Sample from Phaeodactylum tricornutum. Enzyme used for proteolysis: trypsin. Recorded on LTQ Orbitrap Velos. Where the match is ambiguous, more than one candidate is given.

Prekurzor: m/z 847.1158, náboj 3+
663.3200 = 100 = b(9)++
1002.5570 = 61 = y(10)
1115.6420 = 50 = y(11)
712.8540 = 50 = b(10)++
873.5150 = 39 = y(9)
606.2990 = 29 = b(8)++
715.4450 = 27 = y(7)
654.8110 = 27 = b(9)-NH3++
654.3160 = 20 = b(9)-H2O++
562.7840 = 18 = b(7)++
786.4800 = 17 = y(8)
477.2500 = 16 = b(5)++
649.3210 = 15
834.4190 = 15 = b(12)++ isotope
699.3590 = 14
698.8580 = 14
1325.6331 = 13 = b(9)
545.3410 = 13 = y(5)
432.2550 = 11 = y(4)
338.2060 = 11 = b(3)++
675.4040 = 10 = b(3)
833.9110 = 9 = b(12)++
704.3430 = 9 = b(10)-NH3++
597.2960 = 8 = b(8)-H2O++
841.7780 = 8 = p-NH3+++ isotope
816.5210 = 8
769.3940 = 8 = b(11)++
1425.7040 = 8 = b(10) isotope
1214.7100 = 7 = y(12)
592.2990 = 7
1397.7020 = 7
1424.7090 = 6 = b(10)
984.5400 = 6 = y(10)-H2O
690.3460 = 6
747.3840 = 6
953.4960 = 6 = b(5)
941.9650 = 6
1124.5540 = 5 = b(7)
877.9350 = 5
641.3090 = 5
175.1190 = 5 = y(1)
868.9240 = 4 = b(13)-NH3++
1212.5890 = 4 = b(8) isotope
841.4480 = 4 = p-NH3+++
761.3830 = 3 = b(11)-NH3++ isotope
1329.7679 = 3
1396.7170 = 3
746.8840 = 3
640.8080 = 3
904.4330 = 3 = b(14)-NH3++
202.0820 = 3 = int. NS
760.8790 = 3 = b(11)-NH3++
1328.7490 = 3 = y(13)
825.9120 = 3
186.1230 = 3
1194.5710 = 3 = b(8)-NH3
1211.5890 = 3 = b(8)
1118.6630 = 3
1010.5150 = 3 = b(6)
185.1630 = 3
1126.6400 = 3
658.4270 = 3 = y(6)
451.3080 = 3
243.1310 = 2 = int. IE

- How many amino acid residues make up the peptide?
  21 residues.

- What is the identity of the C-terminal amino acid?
  Arginine [R].

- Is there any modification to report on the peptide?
  Reportable modification: yes; an iTRAQ 8-plex tag on the N-terminus.

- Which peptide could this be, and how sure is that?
  (+304.21)-RVDYDGNSNVIESAGILGVTR
Probability: 0.99

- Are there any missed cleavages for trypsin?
  Cleavage was missed after R1, for a total of 1.